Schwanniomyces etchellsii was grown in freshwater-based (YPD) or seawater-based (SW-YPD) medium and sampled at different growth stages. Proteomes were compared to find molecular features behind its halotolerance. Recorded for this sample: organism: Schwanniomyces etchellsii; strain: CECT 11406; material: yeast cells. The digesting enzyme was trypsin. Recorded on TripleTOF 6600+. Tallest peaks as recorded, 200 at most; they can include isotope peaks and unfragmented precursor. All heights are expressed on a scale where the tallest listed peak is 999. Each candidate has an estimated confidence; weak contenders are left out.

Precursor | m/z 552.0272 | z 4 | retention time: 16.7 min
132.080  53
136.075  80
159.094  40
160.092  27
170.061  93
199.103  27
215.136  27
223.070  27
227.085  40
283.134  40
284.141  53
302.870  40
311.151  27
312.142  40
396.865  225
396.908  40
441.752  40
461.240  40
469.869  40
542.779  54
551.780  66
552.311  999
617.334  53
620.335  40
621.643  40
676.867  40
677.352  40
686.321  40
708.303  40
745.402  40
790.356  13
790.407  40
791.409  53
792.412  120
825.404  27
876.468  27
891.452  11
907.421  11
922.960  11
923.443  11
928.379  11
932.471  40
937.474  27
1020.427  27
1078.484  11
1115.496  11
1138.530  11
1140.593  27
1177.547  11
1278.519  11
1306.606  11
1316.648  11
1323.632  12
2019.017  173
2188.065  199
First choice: WGVVNC(+57.02)HLVEEHKEELAR
Est. probability: 90%
Close rivals: none in contention
Calculated mass: 2204.0797 Da | Backbone bonds with an ion: 9 of 17 | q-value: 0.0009 | Measured neutral mass: 2204.080 Da | Stretches of unproven order: G2-V3, V4-N5, H12-K13, E14-R18
Peak assignments: imm W (159.094), y7 2+ (441.752), y5 (617.334), y10 2+ (620.335), y15 3+ (621.643), y11 2+ (676.867), y12 2+ (745.402), y13 2+ (825.404), y15-H2O 2+ (922.960), y15-NH3 2+ (923.443), y9 (1140.593), b10-NH3 (1177.547), b11-NH3 (1306.606), b11 (1323.632), y17 (2019.017)